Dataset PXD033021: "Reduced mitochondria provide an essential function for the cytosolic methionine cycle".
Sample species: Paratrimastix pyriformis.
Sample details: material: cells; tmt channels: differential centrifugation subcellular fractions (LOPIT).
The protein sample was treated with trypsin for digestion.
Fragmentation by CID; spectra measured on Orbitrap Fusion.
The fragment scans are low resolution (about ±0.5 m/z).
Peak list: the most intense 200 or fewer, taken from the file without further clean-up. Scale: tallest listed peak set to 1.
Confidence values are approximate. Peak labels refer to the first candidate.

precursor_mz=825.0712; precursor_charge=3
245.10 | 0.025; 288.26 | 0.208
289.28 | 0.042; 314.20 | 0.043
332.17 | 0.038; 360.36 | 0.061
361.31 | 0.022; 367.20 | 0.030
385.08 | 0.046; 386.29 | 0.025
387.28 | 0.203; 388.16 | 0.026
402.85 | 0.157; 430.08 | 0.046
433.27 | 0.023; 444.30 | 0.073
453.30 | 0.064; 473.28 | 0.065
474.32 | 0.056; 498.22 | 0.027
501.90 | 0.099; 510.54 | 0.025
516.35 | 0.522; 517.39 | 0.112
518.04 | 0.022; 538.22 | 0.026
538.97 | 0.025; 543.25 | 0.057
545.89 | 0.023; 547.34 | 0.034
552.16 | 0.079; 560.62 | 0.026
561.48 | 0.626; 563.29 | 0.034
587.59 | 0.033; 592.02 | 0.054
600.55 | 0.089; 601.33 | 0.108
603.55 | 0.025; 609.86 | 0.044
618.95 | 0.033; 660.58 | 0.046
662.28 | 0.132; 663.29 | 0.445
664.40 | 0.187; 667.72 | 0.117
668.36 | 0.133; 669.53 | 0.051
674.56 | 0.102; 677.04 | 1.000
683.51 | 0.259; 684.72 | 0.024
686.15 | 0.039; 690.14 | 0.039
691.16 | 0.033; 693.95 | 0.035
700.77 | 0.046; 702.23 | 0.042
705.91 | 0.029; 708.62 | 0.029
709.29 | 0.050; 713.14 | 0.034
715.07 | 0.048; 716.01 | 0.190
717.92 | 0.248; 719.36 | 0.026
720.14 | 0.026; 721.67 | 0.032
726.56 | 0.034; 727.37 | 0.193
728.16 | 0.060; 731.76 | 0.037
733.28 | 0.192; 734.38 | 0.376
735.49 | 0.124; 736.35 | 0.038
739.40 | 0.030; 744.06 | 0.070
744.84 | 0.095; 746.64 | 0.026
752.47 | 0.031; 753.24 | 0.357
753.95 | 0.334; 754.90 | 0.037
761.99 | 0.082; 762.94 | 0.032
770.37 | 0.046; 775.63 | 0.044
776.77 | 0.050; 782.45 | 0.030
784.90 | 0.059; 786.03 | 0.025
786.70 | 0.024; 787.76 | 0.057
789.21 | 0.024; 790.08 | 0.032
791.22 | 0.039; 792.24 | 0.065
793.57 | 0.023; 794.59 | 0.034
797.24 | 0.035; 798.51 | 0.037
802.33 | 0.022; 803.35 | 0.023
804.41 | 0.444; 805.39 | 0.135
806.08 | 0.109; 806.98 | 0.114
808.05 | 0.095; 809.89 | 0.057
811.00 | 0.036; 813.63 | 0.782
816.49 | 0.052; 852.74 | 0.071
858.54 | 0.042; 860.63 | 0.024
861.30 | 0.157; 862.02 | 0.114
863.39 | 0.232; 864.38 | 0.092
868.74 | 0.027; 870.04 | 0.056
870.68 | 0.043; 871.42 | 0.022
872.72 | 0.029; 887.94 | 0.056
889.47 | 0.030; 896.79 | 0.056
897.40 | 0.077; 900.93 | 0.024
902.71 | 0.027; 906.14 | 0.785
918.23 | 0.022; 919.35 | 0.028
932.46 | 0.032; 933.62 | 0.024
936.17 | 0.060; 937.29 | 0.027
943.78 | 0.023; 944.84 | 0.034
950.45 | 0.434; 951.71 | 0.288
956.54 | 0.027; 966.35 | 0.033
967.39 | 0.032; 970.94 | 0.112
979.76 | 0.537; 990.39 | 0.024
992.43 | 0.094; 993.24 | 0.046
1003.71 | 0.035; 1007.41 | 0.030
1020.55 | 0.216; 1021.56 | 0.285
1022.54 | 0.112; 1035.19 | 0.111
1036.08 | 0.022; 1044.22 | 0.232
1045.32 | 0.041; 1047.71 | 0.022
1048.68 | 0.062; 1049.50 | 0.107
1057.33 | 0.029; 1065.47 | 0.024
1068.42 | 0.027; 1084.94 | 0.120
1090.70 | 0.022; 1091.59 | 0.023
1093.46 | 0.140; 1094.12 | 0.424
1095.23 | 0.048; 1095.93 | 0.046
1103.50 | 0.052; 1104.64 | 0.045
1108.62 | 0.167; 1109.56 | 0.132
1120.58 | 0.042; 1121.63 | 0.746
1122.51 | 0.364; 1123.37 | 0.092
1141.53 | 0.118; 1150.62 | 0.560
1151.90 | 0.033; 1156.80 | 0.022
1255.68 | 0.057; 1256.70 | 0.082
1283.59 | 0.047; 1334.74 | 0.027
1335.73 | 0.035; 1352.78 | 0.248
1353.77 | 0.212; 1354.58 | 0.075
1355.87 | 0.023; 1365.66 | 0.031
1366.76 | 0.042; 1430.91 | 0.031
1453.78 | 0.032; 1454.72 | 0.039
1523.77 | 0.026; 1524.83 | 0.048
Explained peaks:
| m/z | ion |
|---|---|
| 288.26 | y(2) +LR |
| 387.28 | y(3) +V |
| 516.35 | y(4) +E |
| 663.29 | y(5) +F |
| 734.38 | y(6) +A |
| 863.39 | y(7) +E |
| 950.45 | y(8) +S |
| 1108.62 | y(10) +SA |
| 1255.68 | y(11) +F |
| 1352.78 | y(12) +P |
| 677.04 | y(12)++ |
| 1453.78 | y(13) +T |
| 662.28 | b(4) |
| 733.28 | b(5) +A |
| 804.41 | b(6) +A |
| 1020.55 | b(8) +TD |
| 1121.63 | b(9) +T |
| 561.48 | b(9)++ |
| 1365.66 | b(11) +PF |
| 683.51 | b(11)++ |
| 1523.77 | b(13) +SA |
| 806.08 | b(14)++ +S |
| 906.14 | b(16)++ +EA |
| 979.76 | b(17)++ +F |
| 1044.22 | b(18)++ +E |
| 674.56 | b(11)-H2O++ |
| 717.92 | b(12)-H2O++ |
| 753.24 | b(13)-H2O++ |
| 1035.19 | b(18)-H2O++ |
| 992.43 | a(8) |
| 1021.56 | y(9) or y(19)++ |
| 1093.46 | b(19)++ or a(9) |
| 388.16 | y(3) isotope |
| 517.39 | y(4) isotope |
| 664.40 | y(5) isotope |
| 735.49 | y(6) isotope |
| 805.39 | b(6) isotope |
| 864.38 | y(7) isotope |
| 1109.56 | y(10) isotope |
| 1122.51 | b(9) isotope |
| 1353.77 | y(12) isotope |
Likeliest peptide: (tmt)-SDTEAATDTPFSASEAFEVLR [99%]
Calculated mass: 2472.1859 Da
Mass error: +2.4 ppm
Share of listed intensity explained: 53%
From protein: DNA-directed RNA polymerase subunit (PAPYR_1390, A0ABQ8USU9)
Location: 203-223
Species: Paratrimastix pyriformis
Precursor neutral mass: 2472.192 Da
Order not shown by the fragments: S1-E4, T7-D8, S12-A13, L20-R21